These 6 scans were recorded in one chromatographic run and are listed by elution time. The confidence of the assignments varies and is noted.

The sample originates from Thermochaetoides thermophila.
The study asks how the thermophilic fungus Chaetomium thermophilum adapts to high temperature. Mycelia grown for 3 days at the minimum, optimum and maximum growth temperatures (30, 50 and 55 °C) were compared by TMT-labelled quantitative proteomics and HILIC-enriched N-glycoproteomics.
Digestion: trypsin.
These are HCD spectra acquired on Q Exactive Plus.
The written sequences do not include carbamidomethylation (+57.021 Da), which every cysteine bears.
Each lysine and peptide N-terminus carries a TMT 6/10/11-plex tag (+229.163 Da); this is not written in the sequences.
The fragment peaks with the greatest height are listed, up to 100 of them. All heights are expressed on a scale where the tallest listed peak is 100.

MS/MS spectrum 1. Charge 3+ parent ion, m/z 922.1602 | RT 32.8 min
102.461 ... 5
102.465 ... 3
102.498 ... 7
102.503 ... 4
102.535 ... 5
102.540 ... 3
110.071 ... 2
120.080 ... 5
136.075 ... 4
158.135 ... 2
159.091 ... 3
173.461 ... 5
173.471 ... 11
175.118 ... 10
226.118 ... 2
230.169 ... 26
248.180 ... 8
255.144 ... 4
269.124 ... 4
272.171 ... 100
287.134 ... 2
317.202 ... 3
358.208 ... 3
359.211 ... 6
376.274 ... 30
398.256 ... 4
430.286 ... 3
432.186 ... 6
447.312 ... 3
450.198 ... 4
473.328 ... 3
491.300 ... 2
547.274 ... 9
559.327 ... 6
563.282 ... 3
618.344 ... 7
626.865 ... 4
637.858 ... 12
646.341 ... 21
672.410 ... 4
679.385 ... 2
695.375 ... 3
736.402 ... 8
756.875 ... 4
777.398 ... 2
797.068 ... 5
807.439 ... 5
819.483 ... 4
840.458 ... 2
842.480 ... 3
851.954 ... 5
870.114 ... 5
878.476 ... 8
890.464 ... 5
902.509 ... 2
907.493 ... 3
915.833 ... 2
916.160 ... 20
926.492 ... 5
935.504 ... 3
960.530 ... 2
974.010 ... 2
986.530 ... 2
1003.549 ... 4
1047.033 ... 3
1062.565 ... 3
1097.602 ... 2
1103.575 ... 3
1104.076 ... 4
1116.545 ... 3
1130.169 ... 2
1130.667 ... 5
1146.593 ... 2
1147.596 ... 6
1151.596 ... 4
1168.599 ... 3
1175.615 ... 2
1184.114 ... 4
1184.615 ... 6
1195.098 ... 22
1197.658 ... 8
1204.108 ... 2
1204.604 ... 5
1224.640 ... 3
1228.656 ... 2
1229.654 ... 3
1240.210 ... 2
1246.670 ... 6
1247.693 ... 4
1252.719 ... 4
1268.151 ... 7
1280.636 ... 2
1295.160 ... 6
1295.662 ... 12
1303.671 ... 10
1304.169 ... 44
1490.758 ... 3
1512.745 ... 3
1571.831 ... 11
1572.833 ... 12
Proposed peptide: SLELFNEIAEDKEQFDK + a sodium ion in place of a proton (+21.982 Da) (site open)
Match confidence: fairly high
Neutral mass: 2763.459 Da
Identified fragments: 376.27 y1; 491.30 y2; 1252.72 y6; 626.87 y6^2; 695.38 y7^2; 851.95 y10^2; 1047.03 y13^2; 1103.58 y14^2; 1224.64 y16^2; 317.20 b1; 430.29 b2; 559.33 b3; 672.41 b4; 819.48 b5; 1062.57 b7; 1246.67 b9; 1512.75 b11; 935.50 b12^2; 1195.10 b16^2; 618.34 y6-NH3^2; 1571.83 y9-H2O; 1228.66 b9-H2O; 1229.65 b9-NH3; 926.49 b12-H2O^2; 916.16 precursor-H2O^3; 120.08 imm. F; 230.17 tag ion; 1104.08 y14^2 isotope; 1572.83 y9-H2O isotope

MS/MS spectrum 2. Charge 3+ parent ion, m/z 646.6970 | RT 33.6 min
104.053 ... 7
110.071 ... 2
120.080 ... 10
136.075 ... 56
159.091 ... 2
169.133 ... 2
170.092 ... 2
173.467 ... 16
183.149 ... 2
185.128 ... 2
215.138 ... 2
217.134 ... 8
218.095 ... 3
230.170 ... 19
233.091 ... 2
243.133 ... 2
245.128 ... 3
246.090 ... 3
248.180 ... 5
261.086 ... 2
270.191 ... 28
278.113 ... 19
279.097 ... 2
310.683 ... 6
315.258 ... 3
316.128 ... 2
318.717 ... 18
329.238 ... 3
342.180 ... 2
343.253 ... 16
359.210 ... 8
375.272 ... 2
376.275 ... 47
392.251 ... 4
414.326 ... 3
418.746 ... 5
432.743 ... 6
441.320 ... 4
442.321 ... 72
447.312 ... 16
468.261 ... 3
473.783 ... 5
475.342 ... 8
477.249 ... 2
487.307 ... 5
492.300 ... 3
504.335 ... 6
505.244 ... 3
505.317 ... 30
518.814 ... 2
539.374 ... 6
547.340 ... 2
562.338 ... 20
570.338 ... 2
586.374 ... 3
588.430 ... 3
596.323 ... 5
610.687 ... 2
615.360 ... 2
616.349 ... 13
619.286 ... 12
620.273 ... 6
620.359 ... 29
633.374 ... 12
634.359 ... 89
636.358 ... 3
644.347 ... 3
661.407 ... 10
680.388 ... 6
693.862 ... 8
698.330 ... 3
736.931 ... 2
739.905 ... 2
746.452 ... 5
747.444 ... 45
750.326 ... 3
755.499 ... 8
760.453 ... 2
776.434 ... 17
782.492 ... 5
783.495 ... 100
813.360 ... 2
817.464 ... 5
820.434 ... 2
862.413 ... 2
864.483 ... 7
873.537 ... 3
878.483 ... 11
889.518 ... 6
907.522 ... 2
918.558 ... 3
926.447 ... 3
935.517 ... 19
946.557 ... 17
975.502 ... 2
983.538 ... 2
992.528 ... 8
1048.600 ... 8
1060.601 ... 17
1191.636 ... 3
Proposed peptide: IVPPFYNMIEQ(deam)K
Match confidence: high
Formula: C86[13C]8H146N16[15N]2O23S; Explained intensity: 63%; Cleavages seen: 10 of 11; Neutral mass: 1937.069 Da
Identified fragments: 376.28 y1; 505.32 y2; 634.36 y3; 747.44 y4; 878.48 y5; 992.53 y6; 343.25 b1; 442.32 b2; 539.37 b3; 783.50 b5; 946.56 b6; 1060.60 b7; 1191.64 b8; 487.31 y2-H2O; 616.35 y3-H2O; 975.50 y6-NH3; 315.26 a1; 414.33 a2; 755.50 a5; 918.56 a6; 215.14 int. IE-CO; 217.13 int. PF-CO; 218.10 int. NM-CO; 243.13 int. IE; 245.13 int. PF; 246.09 int. NM; 278.11 int. YN; 342.18 int. PPF; 505.24 int. PPFY; 619.29 int. PPFYN; 750.33 int. PPFYNM; 104.05 imm. M; 120.08 imm. F; 136.08 imm. Y; 230.17 tag ion

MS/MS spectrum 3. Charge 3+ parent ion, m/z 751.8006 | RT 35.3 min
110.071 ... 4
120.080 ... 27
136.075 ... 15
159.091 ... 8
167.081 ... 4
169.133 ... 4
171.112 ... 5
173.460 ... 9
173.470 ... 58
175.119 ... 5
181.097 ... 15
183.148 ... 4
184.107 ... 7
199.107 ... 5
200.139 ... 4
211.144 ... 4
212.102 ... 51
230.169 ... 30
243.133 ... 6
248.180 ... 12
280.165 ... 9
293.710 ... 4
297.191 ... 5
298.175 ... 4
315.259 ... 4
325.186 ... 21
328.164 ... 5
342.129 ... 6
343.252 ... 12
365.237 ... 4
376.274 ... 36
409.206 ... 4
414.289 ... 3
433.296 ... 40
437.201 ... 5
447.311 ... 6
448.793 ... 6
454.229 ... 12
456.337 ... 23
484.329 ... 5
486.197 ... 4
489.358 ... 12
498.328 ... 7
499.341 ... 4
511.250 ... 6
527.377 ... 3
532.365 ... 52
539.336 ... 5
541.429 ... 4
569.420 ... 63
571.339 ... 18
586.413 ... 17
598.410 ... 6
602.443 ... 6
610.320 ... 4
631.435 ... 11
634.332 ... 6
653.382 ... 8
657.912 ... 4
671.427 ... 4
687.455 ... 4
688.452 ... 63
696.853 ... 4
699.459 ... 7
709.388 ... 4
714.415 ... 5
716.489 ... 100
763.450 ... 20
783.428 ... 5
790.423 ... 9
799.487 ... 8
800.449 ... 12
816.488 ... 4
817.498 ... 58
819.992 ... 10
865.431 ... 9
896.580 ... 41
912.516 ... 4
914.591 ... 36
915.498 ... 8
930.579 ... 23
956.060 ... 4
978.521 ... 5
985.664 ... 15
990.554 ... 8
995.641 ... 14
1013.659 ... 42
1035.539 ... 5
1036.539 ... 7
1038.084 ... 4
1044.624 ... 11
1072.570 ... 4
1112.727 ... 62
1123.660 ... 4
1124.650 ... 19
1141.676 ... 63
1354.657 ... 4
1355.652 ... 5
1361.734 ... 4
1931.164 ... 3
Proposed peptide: unidentified
Neutral mass: 2252.380 Da

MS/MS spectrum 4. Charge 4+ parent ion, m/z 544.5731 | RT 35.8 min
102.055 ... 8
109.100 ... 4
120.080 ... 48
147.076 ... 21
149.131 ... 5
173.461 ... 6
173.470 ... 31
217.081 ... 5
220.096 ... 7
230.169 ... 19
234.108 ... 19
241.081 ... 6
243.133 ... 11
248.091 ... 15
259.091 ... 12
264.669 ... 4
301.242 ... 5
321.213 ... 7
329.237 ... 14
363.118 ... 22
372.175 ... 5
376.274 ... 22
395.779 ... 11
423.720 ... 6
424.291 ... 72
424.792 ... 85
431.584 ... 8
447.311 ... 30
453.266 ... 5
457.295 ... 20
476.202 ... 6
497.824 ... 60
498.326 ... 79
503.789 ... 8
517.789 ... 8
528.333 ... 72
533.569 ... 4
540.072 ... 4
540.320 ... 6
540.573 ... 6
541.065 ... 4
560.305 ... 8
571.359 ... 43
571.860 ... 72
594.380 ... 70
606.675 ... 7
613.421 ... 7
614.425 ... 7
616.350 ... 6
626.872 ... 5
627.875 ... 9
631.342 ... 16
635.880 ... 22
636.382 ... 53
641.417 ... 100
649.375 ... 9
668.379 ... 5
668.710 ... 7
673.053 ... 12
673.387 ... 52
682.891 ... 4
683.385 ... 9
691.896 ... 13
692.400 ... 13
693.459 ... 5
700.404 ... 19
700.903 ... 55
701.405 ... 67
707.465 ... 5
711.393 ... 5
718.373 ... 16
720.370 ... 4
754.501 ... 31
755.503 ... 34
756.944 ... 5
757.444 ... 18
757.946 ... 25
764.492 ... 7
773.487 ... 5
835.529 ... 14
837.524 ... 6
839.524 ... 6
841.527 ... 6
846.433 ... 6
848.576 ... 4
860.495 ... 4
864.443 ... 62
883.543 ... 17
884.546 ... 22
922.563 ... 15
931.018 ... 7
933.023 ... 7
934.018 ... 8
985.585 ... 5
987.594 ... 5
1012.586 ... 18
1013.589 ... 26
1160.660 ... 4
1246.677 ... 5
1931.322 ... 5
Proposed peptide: VQALIEEFFGGKK with a sodium ion in place of a proton (+21.982 Da) (unlocalised)
Match confidence: fairly high
Neutral mass: 2174.263 Da
Identified fragments: 376.27 y1; 395.78 y3^2; 424.29 y4^2; 497.82 y5^2; 571.36 y6^2; 635.88 y7^2; 711.39 y8^2; 616.35 y12^3; 329.24 b1; 457.30 b2; 528.33 b3; 641.42 b4; 754.50 b5; 626.87 y7-H2O^2; 301.24 a1; 613.42 a4; 540.07 precursor-H2O^4; 540.32 precursor-NH3^4; 102.06 imm. E; 120.08 imm. F; 230.17 tag ion; 540.57 precursor-NH3^4 isotope

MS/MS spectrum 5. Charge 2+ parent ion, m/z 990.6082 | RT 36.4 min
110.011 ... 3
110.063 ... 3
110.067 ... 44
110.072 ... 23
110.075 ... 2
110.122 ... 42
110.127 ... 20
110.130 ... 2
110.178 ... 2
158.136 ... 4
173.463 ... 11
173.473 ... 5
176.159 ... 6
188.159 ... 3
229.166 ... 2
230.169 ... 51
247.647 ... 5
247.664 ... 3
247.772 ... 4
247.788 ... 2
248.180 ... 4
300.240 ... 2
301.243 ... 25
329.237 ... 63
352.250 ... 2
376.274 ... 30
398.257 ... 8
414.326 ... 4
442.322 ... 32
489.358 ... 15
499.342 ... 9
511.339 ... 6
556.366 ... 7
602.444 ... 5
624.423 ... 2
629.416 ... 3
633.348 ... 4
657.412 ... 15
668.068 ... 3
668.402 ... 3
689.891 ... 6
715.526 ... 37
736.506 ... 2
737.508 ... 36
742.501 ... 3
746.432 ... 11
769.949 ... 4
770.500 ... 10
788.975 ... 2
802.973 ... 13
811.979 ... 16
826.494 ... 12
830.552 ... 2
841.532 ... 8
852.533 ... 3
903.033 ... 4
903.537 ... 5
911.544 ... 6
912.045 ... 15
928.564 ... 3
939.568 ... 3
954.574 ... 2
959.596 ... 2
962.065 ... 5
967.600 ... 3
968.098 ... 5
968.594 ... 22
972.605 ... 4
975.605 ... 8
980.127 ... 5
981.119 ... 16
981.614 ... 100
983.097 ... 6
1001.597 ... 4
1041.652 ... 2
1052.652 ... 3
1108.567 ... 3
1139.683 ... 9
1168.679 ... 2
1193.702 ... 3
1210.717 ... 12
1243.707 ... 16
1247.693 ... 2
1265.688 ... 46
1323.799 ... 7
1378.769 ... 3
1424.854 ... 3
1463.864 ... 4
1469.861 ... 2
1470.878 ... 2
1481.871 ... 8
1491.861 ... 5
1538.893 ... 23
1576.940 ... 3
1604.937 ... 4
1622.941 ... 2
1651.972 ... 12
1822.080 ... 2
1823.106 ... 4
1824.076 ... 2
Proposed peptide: VIGGTIASLSDLILK + a sodium ion in place of a proton (+21.982 Da) (site open)
Match confidence: fairly high
Neutral mass: 1979.202 Da
Identified fragments: 376.27 y1; 489.36 y2; 602.44 y3; 715.53 y4; 852.53 y5; 939.57 y6; 1052.65 y7; 1139.68 y8; 1210.72 y9; 1323.80 y10; 1424.85 y11; 1481.87 y12; 1538.89 y13; 769.95 y13^2; 1651.97 y14; 826.49 y14^2; 329.24 b1; 442.32 b2; 499.34 b3; 556.37 b4; 657.41 b5; 770.50 b6; 841.53 b7; 928.56 b8; 1041.65 b9; 1265.69 b11; 1378.77 b12; 1491.86 b13; 1604.94 b14; 1193.70 y9-NH3; 1463.86 y12-H2O; 301.24 a1; 414.33 a2; 629.42 a5; 742.50 a6; 1576.94 a14; 230.17 tag ion

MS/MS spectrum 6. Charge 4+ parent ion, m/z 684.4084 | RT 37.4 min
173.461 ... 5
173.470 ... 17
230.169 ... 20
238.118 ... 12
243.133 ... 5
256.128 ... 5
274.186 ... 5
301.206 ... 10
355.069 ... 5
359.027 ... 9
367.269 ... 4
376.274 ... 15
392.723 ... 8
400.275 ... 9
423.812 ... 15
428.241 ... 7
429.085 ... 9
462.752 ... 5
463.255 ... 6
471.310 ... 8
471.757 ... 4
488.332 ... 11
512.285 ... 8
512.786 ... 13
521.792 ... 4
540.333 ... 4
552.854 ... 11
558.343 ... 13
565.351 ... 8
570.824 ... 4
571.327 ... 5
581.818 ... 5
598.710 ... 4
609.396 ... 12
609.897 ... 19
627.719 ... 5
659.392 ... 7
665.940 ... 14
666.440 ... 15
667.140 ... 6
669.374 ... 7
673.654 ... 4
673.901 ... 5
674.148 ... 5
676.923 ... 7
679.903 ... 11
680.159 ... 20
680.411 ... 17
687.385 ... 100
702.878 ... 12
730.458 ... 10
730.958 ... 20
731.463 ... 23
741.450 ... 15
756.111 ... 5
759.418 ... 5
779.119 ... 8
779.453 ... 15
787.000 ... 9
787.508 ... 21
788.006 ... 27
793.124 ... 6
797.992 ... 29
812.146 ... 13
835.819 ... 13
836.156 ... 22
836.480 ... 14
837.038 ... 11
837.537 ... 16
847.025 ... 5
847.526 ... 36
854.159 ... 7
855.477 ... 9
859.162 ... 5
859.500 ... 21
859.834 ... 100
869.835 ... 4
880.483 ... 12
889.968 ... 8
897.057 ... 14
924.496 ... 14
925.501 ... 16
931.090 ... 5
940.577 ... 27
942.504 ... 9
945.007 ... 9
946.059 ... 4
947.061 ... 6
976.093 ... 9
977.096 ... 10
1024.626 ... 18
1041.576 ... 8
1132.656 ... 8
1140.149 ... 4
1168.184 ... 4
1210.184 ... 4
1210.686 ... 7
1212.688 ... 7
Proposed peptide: AVASEPASVVIEILEELKK + a sodium ion in place of a proton (+21.982 Da) (site open)
Match confidence: fairly high
Neutral mass: 2733.604 Da
Identified fragments: 376.27 y1; 367.27 y2^2; 423.81 y3^2; 488.33 y4^2; 552.85 y5^2; 609.40 y6^2; 665.94 y7^2; 741.45 y8^2; 797.99 y9^2; 847.53 y10^2; 565.35 y10^3; 897.06 y11^2; 940.58 y12^2; 976.09 y13^2; 1024.63 y14^2; 1132.66 y16^2; 1168.18 y17^2; 779.12 y17^3; 812.15 y18^3; 301.21 b1; 400.28 b2; 471.31 b3; 558.34 b4; 687.39 b5; 855.48 b7; 942.50 b8; 1041.58 b9; 540.33 b4-H2O; 669.37 b5-H2O; 924.50 b8-H2O; 659.39 a5; 679.90 precursor-H2O^4; 238.12 int. PAS-H2O; 243.13 int. LE; 256.13 int. PAS; 463.26 int. VVIE(na); 230.17 tag ion; 666.44 y7^2 isotope; 680.16 precursor-H2O^4 isotope; 680.41 precursor-H2O^4 2nd isotope; 779.45 y17^3 isotope